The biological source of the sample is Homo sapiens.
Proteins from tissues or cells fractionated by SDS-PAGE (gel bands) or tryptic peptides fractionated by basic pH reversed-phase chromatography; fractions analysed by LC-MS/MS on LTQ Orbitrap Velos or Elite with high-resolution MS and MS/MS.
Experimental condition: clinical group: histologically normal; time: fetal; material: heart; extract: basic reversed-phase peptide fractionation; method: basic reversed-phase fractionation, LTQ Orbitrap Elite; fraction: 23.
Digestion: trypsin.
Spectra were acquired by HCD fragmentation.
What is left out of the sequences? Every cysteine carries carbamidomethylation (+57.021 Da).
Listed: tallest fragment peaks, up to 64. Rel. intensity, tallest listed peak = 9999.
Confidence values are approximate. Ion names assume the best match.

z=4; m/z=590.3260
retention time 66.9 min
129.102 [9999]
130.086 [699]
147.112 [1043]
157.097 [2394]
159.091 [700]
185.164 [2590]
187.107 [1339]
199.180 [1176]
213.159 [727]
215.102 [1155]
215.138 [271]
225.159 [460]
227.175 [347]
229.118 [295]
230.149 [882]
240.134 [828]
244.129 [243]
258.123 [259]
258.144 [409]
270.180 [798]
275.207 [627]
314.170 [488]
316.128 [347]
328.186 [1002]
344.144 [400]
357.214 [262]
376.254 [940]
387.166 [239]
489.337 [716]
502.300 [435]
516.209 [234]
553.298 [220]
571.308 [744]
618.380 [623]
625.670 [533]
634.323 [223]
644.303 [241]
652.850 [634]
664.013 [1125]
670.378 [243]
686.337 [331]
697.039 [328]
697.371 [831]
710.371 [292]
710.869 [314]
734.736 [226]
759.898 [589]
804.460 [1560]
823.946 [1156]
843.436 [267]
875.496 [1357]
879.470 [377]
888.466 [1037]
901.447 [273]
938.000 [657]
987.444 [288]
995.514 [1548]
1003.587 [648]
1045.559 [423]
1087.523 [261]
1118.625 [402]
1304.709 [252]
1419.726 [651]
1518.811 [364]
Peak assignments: y1 +K (147.112), y2 +K (275.207), y3 +T (376.254), y4 +I (489.337), y5 +E (618.380), y6 +W (804.460), y7 +A (875.496), y8 +K (1003.587), y8(2+) (502.300), y9 +D (1118.625), y10(2+) +W (652.850), y11 +D (1419.726), y11(2+) (710.371), y12(2+) +V (759.898), y13(2+) +K (823.946), y14(2+) +E (888.466), y15(2+) +V (938.000), y15(3+) (625.670), y16(2+) +D (995.514), y16(3+) (664.013), y17(3+) +V (697.039), y18(3+) +L (734.736), b1 +(carb)-I (157.097), b2 +L (270.180), y1-17 (130.086), y14-18(2+) (879.470), a1 (129.102), internal-LV-28 (185.164), internal-VD-28 (187.107), internal-LV (213.159), internal-VD (215.102), internal-IT (215.138), internal-VE (229.118), internal-TK (230.149), internal-EK-18 (240.134), internal-DK (244.129), internal-AW (258.123), internal-EK (258.144), internal-VDV (314.170), internal-WE (316.128), internal-LVD (328.186), internal-DVE (344.144), internal-VEK (357.214), internal-AWE (387.166), internal-VDWD (516.209), imm W (159.091), y11(2+) iso1 (710.869)
Call: (carb)-ILVDVEKVDWDKAWEITKK [very strong]
PTMs: carbamylation on the N-terminus
Calculated monoisotopic mass: 2357.2631 Da
Precursor mass error: +5.0 ppm
Share of listed intensity explained: 86%
From protein: Glycogen phosphorylase, brain form (PYGB, P11216)
Position in protein: 353-371
Protein's organism: Homo sapiens
Order not shown by the fragments: none